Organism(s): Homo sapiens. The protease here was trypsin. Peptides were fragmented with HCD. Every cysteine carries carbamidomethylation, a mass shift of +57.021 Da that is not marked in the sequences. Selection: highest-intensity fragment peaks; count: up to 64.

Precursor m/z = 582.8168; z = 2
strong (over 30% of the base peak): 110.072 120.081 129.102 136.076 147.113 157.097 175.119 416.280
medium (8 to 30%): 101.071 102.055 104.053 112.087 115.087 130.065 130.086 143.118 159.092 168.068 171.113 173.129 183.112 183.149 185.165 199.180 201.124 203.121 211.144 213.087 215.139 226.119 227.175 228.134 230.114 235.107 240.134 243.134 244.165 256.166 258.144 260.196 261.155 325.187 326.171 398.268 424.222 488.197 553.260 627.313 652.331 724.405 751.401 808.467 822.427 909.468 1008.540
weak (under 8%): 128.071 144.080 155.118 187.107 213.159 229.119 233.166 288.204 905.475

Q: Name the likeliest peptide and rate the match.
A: (+43.01)-LVSAVVEYGGK
Probability correct: 0.99

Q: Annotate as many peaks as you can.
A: {"y1+ +K": 147.11, "y3+ +GG": 261.16, "y4+ +Y": 424.22, "y5+ +E": 553.26, "y6+ +V": 652.33, "y7+ +V": 751.40, "y8+ +A": 822.43, "y9+ +S": 909.47, "y10+ +V": 1008.54, "b1+ +(+43.01)-L": 157.10, "b2+ +V": 256.17, "y1-NH3+": 130.09, "y2-NH3+": 187.11, "b3-H2O+": 325.19, "a1+": 129.10, "int VSA-H2O": 240.13, "int VSA": 258.14, "E immonium": 102.06, "Y immonium": 136.08}